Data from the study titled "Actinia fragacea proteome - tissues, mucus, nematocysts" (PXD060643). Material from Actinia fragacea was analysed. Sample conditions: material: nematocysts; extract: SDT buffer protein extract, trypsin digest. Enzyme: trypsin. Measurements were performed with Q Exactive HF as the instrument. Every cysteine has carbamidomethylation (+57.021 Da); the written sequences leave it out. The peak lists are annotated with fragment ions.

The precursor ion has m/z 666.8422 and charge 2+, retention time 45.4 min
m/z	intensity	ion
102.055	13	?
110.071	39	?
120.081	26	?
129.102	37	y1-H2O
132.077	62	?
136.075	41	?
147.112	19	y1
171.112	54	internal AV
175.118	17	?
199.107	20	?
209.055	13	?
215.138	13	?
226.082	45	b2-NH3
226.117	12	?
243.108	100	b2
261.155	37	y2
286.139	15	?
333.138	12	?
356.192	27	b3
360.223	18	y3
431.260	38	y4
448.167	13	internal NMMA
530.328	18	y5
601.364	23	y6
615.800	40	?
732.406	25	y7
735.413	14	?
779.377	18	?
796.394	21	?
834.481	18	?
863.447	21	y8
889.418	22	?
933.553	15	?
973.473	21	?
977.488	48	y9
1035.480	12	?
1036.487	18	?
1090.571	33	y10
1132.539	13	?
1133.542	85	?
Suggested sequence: NQLNMMAVAVNK - almost certain
Chemical formula: C55H97N17O17S2; Calculated monoisotopic mass: 1331.6690 Da; Explained intensity: 49%; Cleavages seen: 10 of 11; From protein: Eukaryotic translation initiation factor 3 subunit A (LOC116287107, A0A6P8H2E0); Residues the ladder does not order: N1-Q2